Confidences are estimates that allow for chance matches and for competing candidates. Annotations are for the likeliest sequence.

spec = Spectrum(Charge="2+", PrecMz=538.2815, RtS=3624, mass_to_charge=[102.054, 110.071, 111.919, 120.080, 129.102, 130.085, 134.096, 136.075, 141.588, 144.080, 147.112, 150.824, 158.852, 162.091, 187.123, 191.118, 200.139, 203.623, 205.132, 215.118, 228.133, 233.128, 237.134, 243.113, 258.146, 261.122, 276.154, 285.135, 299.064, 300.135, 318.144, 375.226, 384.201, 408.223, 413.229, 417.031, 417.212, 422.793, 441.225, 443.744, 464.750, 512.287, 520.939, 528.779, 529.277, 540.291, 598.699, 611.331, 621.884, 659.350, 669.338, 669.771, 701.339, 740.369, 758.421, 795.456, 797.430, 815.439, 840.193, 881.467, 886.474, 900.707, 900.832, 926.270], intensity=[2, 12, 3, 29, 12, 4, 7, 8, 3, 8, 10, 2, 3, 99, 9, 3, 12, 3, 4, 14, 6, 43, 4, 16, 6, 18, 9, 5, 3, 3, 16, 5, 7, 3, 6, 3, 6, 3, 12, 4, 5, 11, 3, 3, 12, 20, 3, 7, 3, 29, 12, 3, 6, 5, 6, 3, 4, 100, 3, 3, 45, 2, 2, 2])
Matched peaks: 147.112 -> y1 +K; 276.154 -> y2 +E; 375.226 -> y3 +V; 512.287 -> y4 +H; 659.350 -> y5 +F; 758.421 -> y6 +V; 815.439 -> y7 +G; 408.223 -> y7 2+; 886.474 -> y8 +A; 443.744 -> y8 2+; 261.122 -> b2 +(ac)-FA; 318.144 -> b3 +G; 417.212 -> b4 +V; 701.339 -> b6 +FH; 129.102 -> y1-H2O; 130.085 -> y1-NH3; 258.146 -> y2-H2O; 797.430 -> y7-H2O; 243.113 -> b2-H2O; 300.135 -> b3-H2O; 162.091 -> a1; 233.128 -> a2; 529.277 -> precursor-H2O 2+; 228.133 -> internal-AGV; 237.134 -> internal-HV; 285.135 -> internal-FH; 384.201 -> internal-VFH; 441.225 -> internal-GVFH; 102.054 -> imm E; 110.071 -> imm H; 120.080 -> imm F
Peptide: (ac)-FAGVFHVEK
Probability: 0.99
Molecular formula: C52H74N12O13
Precursor error: -1.3 ppm
Bonds covered: 8 of 8
Taxon: Homo sapiens
Neutral mass: 1074.548 Da

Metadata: Taxonomy: Homo sapiens. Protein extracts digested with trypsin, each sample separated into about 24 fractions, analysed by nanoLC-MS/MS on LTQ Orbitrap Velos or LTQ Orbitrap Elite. The enzyme used for digestion was trypsin. Fragment ions were generated by HCD.